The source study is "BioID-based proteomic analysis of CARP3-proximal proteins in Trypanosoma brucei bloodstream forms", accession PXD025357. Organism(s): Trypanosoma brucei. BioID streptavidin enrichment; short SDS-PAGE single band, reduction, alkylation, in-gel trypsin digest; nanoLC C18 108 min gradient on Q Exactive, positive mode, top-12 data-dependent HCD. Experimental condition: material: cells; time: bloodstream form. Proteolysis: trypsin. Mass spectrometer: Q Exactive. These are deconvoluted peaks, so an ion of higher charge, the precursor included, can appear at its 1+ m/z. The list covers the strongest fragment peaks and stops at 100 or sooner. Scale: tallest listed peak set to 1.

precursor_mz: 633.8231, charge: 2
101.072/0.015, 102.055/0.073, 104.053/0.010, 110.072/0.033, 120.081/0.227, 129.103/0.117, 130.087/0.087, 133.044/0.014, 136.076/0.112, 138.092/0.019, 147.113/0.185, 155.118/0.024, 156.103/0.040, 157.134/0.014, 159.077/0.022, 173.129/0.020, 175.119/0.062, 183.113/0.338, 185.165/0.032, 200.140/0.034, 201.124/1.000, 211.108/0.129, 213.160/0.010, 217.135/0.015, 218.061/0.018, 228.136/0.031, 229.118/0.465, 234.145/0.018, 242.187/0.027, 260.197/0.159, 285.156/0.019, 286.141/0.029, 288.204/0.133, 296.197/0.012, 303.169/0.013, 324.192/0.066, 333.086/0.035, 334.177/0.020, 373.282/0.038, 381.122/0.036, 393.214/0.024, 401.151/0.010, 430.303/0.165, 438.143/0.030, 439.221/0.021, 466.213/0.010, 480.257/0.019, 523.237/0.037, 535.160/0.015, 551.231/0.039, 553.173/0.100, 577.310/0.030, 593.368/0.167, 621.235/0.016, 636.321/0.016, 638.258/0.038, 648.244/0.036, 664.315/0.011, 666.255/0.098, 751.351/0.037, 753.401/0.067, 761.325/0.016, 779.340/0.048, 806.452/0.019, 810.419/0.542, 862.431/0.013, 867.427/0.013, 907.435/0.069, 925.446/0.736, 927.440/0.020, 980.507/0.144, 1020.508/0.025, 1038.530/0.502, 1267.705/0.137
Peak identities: y1 +K = 147.113, y2 +L = 260.197, y3 +I = 373.282, y4 +G = 430.303, y5 +Y = 593.368, y6 +C[Carbamidomethyl] = 753.401, y7 +G = 810.419, y8 +D = 925.446, y9 +L = 1038.530, b2 +EV = 229.118, y1-H2O = 129.103, y1-NH3 = 130.087, y2-H2O = 242.187, y8-H2O = 907.435, b2-H2O = 211.108, b3-H2O = 324.192, b4-H2O = 439.221, a1 = 102.055, a2 = 201.124, internal-VL-CO = 185.165, internal-VL = 213.160, internal-GC[Carbamidomethyl] = 218.061, internal-LDG = 286.141, internal-DGC[Carbamidomethyl] = 333.086, internal-YGI = 334.177, internal-GC[Carbamidomethyl]Y = 381.122, internal-GC[Carbamidomethyl]YG = 438.143, C(cam) immonium = 133.044, Y immonium = 136.076
Candidate: EVLDGC[Carbamidomethyl]YGILK
Confidence: firm, 99%
Mods: carbamidomethylation on C6
Theoretical neutral mass: 1265.6326 Da
Precursor error: -0.7 ppm
Cleavages seen: 9 of 10
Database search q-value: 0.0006
Order taken from the database: E1-V2